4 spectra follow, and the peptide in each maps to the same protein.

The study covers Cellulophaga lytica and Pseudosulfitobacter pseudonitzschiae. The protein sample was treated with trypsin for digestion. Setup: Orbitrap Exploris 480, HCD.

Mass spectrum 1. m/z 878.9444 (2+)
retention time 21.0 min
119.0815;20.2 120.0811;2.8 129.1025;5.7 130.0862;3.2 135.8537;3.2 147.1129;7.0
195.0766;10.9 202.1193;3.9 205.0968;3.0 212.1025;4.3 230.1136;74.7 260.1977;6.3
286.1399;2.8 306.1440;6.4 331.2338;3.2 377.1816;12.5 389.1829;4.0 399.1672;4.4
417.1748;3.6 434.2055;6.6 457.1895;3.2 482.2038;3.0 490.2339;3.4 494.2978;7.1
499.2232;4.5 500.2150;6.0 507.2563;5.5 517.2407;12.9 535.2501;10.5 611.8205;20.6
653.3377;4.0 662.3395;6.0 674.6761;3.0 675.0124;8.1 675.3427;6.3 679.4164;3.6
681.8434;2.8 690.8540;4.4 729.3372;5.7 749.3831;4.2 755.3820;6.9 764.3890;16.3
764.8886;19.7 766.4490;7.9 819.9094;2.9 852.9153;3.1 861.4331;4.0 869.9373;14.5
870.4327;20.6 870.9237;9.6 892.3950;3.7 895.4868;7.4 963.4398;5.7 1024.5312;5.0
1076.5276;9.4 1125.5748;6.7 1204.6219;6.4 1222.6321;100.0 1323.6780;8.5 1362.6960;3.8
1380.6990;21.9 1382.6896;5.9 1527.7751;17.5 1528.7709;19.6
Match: TQFGTPTEESGKYALK, 0.99
Interpreted peaks:
119.0815;20.2 [none] 120.0811;2.8 [immonium F] 129.1025;5.7 [y1-18] 130.0862;3.2 [y1-17] 135.8537;3.2 [none] 147.1129;7.0 [y1]
195.0766;10.9 [none] 202.1193;3.9 [a2] 205.0968;3.0 [internal-FG] 212.1025;4.3 [b2-18] 230.1136;74.7 [b2] 260.1977;6.3 [y2]
286.1399;2.8 [none] 306.1440;6.4 [internal-FGT] 331.2338;3.2 [y3] 377.1816;12.5 [b3] 389.1829;4.0 [none] 399.1672;4.4 [none]
417.1748;3.6 [b4-17] 434.2055;6.6 [b4] 457.1895;3.2 [internal-PTEE] 482.2038;3.0 [none] 490.2339;3.4 [none] 494.2978;7.1 [y4]
499.2232;4.5 [none] 500.2150;6.0 [none] 507.2563;5.5 [a5] 517.2407;12.9 [b5-18] 535.2501;10.5 [b5] 611.8205;20.6 [y11^2+]
653.3377;4.0 [y12-18^2+] 662.3395;6.0 [y12^2+] 674.6761;3.0 [none] 675.0124;8.1 [none] 675.3427;6.3 [none] 679.4164;3.6 [y6]
681.8434;2.8 [y13-18^2+] 690.8540;4.4 [y13^2+] 729.3372;5.7 [none] 749.3831;4.2 [none] 755.3820;6.9 [y14-18^2+] 764.3890;16.3 [y14^2+]
764.8886;19.7 [y14^2+ M+1] 766.4490;7.9 [y7] 819.9094;2.9 [y15-17^2+] 852.9153;3.1 [none] 861.4331;4.0 [none] 869.9373;14.5 [precursor-18^2+]
870.4327;20.6 [precursor-17^2+] 870.9237;9.6 [none] 892.3950;3.7 [none] 895.4868;7.4 [y8] 963.4398;5.7 [none] 1024.5312;5.0 [y9]
1076.5276;9.4 [none] 1125.5748;6.7 [y10] 1204.6219;6.4 [y11-18] 1222.6321;100.0 [y11] 1323.6780;8.5 [y12] 1362.6960;3.8 [y13-18]
1380.6990;21.9 [y13] 1382.6896;5.9 [none] 1527.7751;17.5 [y14] 1528.7709;19.6 [y14 M+1]

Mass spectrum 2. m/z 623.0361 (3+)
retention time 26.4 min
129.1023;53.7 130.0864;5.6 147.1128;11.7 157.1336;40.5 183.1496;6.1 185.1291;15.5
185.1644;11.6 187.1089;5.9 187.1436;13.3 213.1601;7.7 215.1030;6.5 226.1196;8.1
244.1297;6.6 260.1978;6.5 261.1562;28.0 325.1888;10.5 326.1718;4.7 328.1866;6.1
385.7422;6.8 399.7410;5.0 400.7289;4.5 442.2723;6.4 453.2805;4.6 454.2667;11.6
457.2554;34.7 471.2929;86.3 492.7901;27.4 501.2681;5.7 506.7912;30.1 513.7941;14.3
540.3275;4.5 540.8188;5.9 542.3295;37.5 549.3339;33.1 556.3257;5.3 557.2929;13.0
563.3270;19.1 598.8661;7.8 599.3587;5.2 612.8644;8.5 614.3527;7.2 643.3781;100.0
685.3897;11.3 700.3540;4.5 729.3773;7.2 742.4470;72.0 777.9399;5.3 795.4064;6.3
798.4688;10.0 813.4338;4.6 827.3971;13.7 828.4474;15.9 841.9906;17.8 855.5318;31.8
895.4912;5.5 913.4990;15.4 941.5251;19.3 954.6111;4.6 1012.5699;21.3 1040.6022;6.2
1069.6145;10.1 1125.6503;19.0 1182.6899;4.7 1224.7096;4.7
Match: ALKEDKIDVLVTAPINK, 0.99
Interpreted peaks:
129.1023;53.7 [y1-18] 130.0864;5.6 [y1-17] 147.1128;11.7 [y1] 157.1336;40.5 [a2] 183.1496;6.1 [none] 185.1291;15.5 [b2]
185.1644;11.6 [internal-VL-28] 187.1089;5.9 [internal-DV-28] 187.1436;13.3 [none] 213.1601;7.7 [internal-VL] 215.1030;6.5 [internal-DV] 226.1196;8.1 [none]
244.1297;6.6 [y2-17] 260.1978;6.5 [none] 261.1562;28.0 [y2] 325.1888;10.5 [internal-PIN] 326.1718;4.7 [none] 328.1866;6.1 [internal-IDV]
385.7422;6.8 [none] 399.7410;5.0 [b7^2+] 400.7289;4.5 [none] 442.2723;6.4 [b4] 453.2805;4.6 [y4-18] 454.2667;11.6 [y4-17]
457.2554;34.7 [b8^2+] 471.2929;86.3 [y4] 492.7901;27.4 [none] 501.2681;5.7 [internal-KEDK] 506.7912;30.1 [b9^2+] 513.7941;14.3 [none]
540.3275;4.5 [none] 540.8188;5.9 [none] 542.3295;37.5 [y5] 549.3339;33.1 [none] 556.3257;5.3 [none] 557.2929;13.0 [b5]
563.3270;19.1 [b10^2+] 598.8661;7.8 [none] 599.3587;5.2 [y16^3+] 612.8644;8.5 [b11^2+] 614.3527;7.2 [none] 643.3781;100.0 [y6]
685.3897;11.3 [b6] 700.3540;4.5 [none] 729.3773;7.2 [none] 742.4470;72.0 [y7] 777.9399;5.3 [y14^2+] 795.4064;6.3 [none]
798.4688;10.0 [b7] 813.4338;4.6 [none] 827.3971;13.7 [none] 828.4474;15.9 [none] 841.9906;17.8 [y15^2+] 855.5318;31.8 [y8]
895.4912;5.5 [b8-18] 913.4990;15.4 [b8] 941.5251;19.3 [none] 954.6111;4.6 [y9] 1012.5699;21.3 [b9] 1040.6022;6.2 [none]
1069.6145;10.1 [y10] 1125.6503;19.0 [b10] 1182.6899;4.7 [none] 1224.7096;4.7 [b11]

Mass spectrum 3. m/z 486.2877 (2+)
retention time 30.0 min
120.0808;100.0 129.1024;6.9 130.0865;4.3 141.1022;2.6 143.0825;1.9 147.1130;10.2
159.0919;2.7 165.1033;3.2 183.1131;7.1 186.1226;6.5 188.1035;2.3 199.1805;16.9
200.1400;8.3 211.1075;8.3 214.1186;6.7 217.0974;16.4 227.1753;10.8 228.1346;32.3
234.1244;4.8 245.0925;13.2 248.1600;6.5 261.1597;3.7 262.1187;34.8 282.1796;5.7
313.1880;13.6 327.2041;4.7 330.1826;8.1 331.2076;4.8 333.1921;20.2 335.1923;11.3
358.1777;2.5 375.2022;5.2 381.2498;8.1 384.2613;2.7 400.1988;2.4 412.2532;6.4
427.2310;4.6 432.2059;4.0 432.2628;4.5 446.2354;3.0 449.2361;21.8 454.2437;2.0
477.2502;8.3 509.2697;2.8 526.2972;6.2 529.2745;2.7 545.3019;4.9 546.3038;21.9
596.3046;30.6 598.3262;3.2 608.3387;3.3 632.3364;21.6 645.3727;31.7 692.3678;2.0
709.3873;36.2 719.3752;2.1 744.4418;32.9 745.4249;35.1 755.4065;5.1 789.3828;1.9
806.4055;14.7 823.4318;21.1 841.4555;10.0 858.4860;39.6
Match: INVVNVWK, 0.99
Interpreted peaks:
120.0808;100.0 [none] 129.1024;6.9 [y1-18] 130.0865;4.3 [y1-17] 141.1022;2.6 [none] 143.0825;1.9 [none] 147.1130;10.2 [y1]
159.0919;2.7 [immonium W] 165.1033;3.2 [none] 183.1131;7.1 [none] 186.1226;6.5 [none] 188.1035;2.3 [none] 199.1805;16.9 [none]
200.1400;8.3 [a2] 211.1075;8.3 [b2-17] 214.1186;6.7 [none] 217.0974;16.4 [none] 227.1753;10.8 [none] 228.1346;32.3 [b2]
234.1244;4.8 [none] 245.0925;13.2 [none] 248.1600;6.5 [none] 261.1597;3.7 [none] 262.1187;34.8 [none] 282.1796;5.7 [none]
313.1880;13.6 [internal-NVV] 327.2041;4.7 [b3] 330.1826;8.1 [none] 331.2076;4.8 [none] 333.1921;20.2 [y2] 335.1923;11.3 [none]
358.1777;2.5 [none] 375.2022;5.2 [none] 381.2498;8.1 [none] 384.2613;2.7 [none] 400.1988;2.4 [internal-NVW] 412.2532;6.4 [internal-VVNV]
427.2310;4.6 [internal-NVVN] 432.2059;4.0 [none] 432.2628;4.5 [y3] 446.2354;3.0 [none] 449.2361;21.8 [none] 454.2437;2.0 [none]
477.2502;8.3 [none] 509.2697;2.8 [none] 526.2972;6.2 [none] 529.2745;2.7 [y4-17] 545.3019;4.9 [none] 546.3038;21.9 [y4]
596.3046;30.6 [none] 598.3262;3.2 [none] 608.3387;3.3 [none] 632.3364;21.6 [none] 645.3727;31.7 [y5] 692.3678;2.0 [none]
709.3873;36.2 [none] 719.3752;2.1 [none] 744.4418;32.9 [y6] 745.4249;35.1 [none] 755.4065;5.1 [none] 789.3828;1.9 [none]
806.4055;14.7 [none] 823.4318;21.1 [none] 841.4555;10.0 [y7-17] 858.4860;39.6 [y7]
Looks chimeric with: FNLFNSTK [z=2] - y2 248.16, b2 262.12, y3 335.19, b3 375.20, y4 449.24, y5 596.30, y6 709.39, y7 823.43

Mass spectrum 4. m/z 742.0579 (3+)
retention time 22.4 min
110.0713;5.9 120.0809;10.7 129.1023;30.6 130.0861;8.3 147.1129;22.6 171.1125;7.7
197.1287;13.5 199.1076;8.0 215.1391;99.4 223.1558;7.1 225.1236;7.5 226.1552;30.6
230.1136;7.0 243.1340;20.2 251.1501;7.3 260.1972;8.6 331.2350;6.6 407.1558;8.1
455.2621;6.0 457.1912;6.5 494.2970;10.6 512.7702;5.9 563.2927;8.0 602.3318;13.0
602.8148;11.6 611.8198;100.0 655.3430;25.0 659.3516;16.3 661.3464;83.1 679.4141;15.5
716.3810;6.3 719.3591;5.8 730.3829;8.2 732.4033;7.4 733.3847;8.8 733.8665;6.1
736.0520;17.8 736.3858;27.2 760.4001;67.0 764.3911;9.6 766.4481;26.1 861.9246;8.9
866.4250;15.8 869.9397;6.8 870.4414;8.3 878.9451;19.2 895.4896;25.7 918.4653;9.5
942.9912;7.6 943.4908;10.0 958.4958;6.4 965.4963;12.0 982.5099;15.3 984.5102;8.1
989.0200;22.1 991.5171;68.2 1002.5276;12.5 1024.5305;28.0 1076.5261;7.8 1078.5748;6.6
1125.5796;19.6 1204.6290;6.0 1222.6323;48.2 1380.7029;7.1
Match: EIPKTQFGTPTEESGKYALK, 0.99
Interpreted peaks:
110.0713;5.9 [none] 120.0809;10.7 [immonium F] 129.1023;30.6 [y1-18] 130.0861;8.3 [y1-17] 147.1129;22.6 [y1] 171.1125;7.7 [internal-TP-28]
197.1287;13.5 [none] 199.1076;8.0 [internal-TP] 215.1391;99.4 [a2] 223.1558;7.1 [none] 225.1236;7.5 [b2-18] 226.1552;30.6 [internal-PK]
230.1136;7.0 [internal-TQ] 243.1340;20.2 [b2] 251.1501;7.3 [none] 260.1972;8.6 [y2] 331.2350;6.6 [y3] 407.1558;8.1 [none]
455.2621;6.0 [internal-PKTQ] 457.1912;6.5 [internal-PTEE] 494.2970;10.6 [y4] 512.7702;5.9 [y9^2+] 563.2927;8.0 [y10^2+] 602.3318;13.0 [internal-PKTQF]
602.8148;11.6 [y11-18^2+] 611.8198;100.0 [y11^2+] 655.3430;25.0 [none] 659.3516;16.3 [internal-PKTQFG] 661.3464;83.1 [y18^3+] 679.4141;15.5 [y6]
716.3810;6.3 [none] 719.3591;5.8 [none] 730.3829;8.2 [none] 732.4033;7.4 [none] 733.3847;8.8 [none] 733.8665;6.1 [none]
736.0520;17.8 [precursor-18^3+] 736.3858;27.2 [precursor-17^3+] 760.4001;67.0 [none] 764.3911;9.6 [y14^2+] 766.4481;26.1 [y7] 861.9246;8.9 [none]
866.4250;15.8 [none] 869.9397;6.8 [y16-18^2+] 870.4414;8.3 [y16-18^2+ M+1] 878.9451;19.2 [y16^2+] 895.4896;25.7 [y8] 918.4653;9.5 [none]
942.9912;7.6 [y17^2+] 943.4908;10.0 [y17^2+ M+1] 958.4958;6.4 [none] 965.4963;12.0 [none] 982.5099;15.3 [y18-18^2+] 984.5102;8.1 [b9-18]
989.0200;22.1 [none] 991.5171;68.2 [y18^2+] 1002.5276;12.5 [b9] 1024.5305;28.0 [y9] 1076.5261;7.8 [none] 1078.5748;6.6 [none]
1125.5796;19.6 [y10] 1204.6290;6.0 [y11-18] 1222.6323;48.2 [y11] 1380.7029;7.1 [y13]

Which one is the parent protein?
4-hydroxythreonine-4-phosphate dehydrogenase (Celly_1271, F0RGS0, Cellulophaga lytica).

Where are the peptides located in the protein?
INVVNVWK (75-82), EIPKTQFGTPTEESGKYALK (83-102), TQFGTPTEESGKYALK (87-102), ALKEDKIDVLVTAPINK (110-126).

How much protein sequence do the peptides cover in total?
The peptides include 45 of the 350 residues of the protein (13%).